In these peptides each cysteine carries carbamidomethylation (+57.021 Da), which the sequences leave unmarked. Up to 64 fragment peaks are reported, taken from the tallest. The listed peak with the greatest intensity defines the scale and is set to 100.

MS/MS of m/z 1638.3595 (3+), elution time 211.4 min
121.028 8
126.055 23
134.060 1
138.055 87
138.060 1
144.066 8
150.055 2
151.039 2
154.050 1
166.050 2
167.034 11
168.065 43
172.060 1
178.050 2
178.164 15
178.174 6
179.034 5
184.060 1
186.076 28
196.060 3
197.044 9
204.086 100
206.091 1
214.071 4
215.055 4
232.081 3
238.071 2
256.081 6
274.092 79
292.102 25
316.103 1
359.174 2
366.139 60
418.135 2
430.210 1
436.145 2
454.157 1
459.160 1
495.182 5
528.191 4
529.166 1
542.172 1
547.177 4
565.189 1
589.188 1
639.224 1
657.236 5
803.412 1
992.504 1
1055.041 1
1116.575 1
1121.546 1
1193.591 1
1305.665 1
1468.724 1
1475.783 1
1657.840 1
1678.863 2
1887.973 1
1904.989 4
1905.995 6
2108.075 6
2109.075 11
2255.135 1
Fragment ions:
1475.783,y12
359.174,b3 +LMN
430.210,b4 +A
803.412,b7 +PLY
1116.575,b10 +LAE
1657.840,b14
138.055,HexNAc fragment oxonium
144.066,HexNAc fragment oxonium
168.065,HexNAc-2H2O oxonium
186.076,HexNAc-H2O oxonium
204.086,HexNAc oxonium
274.092,NeuAc-H2O oxonium
292.102,NeuAc oxonium
366.139,HexHexNAc oxonium
528.191,Hex2HexNAc oxonium
657.236,HexHexNAcNeuAc oxonium
1904.989,Y0
2108.075,Y1
1905.995,Y0 iso1
2109.075,Y1 iso1
Proposed peptide: LMNAPLYLAEWQNITK, glycosylated (about 3008 Da of glycan, composition uncertain) [90%]
Precursor neutral mass: 4912.057 Da

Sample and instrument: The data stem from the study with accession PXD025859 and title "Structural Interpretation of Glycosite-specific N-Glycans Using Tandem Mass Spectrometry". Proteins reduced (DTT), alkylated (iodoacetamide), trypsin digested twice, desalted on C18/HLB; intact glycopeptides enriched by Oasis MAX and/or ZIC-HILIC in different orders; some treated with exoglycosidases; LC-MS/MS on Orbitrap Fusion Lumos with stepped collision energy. Conditions of this sample: organism: Mus musculus; material: brain; treatment: untreated; extract: C18 desalting, MAX then HILIC glycopeptide enrichment. Proteins were subjected to digestion with trypsin. The instrument in this experiment was Orbitrap Fusion Lumos; ions were fragmented by HCD.